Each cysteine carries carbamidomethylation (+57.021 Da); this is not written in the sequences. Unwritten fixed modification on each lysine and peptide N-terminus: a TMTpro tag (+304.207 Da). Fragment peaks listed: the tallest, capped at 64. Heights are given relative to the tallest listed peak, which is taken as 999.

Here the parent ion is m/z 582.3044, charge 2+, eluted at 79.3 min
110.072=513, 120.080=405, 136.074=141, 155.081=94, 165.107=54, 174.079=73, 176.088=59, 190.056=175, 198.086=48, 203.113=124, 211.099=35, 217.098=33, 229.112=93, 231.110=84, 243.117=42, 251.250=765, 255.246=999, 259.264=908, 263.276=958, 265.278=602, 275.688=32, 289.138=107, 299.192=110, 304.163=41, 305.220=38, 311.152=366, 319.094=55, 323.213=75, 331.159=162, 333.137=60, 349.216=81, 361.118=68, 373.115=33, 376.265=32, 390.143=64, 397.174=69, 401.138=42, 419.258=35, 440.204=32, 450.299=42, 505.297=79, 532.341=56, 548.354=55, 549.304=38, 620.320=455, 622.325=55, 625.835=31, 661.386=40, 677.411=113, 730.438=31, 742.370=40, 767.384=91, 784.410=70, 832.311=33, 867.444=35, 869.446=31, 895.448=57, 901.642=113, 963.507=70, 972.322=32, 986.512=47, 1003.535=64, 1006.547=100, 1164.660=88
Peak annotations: none
Candidates: no confident match
Precursor neutral mass: 1162.594 Da

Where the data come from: Taxonomy: Cricetulus griseus. The digestion used trypsin. Instrument: timsTOF Pro.